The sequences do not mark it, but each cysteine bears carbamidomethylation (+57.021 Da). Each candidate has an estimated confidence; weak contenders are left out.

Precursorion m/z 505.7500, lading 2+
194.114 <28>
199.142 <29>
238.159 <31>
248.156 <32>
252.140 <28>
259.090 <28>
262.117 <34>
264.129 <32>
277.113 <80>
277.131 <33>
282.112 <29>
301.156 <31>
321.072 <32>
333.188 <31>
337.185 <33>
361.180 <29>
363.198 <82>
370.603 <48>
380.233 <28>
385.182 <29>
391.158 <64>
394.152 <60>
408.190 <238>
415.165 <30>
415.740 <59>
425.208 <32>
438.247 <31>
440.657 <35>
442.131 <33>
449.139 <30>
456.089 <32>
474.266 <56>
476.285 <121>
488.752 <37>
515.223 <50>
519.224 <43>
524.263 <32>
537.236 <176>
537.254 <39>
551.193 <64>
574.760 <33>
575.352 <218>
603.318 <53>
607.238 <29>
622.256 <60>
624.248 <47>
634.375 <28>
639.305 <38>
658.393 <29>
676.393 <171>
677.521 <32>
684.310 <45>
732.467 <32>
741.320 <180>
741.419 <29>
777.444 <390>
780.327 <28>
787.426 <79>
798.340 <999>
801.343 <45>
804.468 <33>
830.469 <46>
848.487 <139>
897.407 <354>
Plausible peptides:
* IVGGFECTK, near certain
Bonds covered: 7 of 8 | Residues the ladder does not order: T8-K9
Assigned peaks: 248.16 is y2; 408.19 is y3; 537.24 is y4; 684.31 is y5; 741.32 is y6; 798.34 is y7; 897.41 is y8; 474.27 is b5; 603.32 is b6; 391.16 is y3-NH3; 519.22 is y4-H2O; 780.33 is y7-H2O; 262.12 is int GGF
Probable second peptide in the scan: YATTVITSR [z=2] - 363.20 is y3; 575.35 is y5; 676.39 is y6; 777.44 is y7

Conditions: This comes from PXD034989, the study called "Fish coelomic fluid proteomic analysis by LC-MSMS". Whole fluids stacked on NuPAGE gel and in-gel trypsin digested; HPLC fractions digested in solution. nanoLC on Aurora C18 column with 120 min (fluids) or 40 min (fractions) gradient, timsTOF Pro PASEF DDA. The proteins had been digested by trypsin. Instrument used: timsTOF Pro.